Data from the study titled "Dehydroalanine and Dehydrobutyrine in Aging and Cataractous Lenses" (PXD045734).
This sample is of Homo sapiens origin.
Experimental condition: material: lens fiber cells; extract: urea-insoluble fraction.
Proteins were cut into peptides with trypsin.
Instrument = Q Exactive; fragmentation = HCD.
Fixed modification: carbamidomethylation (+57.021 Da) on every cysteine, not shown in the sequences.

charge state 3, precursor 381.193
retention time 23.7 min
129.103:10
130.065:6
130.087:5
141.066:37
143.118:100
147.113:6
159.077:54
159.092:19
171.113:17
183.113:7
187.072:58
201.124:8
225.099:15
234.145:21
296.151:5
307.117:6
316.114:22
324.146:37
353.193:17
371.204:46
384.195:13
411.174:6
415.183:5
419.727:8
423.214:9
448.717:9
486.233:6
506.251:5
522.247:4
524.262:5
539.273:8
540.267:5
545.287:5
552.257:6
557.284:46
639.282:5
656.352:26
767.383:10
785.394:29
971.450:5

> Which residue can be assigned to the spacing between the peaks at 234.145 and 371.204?
The difference is 137.059, which corresponds to histidine (H), residue mass 137.059.

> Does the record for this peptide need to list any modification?
Nope.

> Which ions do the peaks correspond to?
147.113  y1
234.145  y2
371.204  y3
557.284  y4
656.352  y5
785.394  y6
971.450  y8
486.233  y8++
171.113  b2
129.103  y1-H2O
130.087  y1-NH3
353.193  y3-H2O
539.273  y4-H2O
767.383  y6-H2O
384.195  y6-H2O++
448.717  y7-H2O++
143.118  a2
159.077  int GE-CO
187.072  int GE
225.099  int HS
296.151  int WH-CO
316.114  int GEE
324.146  int WH
415.183  int VGEE
423.214  int VWH
552.257  int EVWH
159.092  W immonium

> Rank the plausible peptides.
AVGEEVWHSK [99%]

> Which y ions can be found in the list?
y1, y2, y3, y4, y5, y6 and y8.

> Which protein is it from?
Neural cell adhesion molecule 1 (NCAM1, P13591), residues 549 to 558.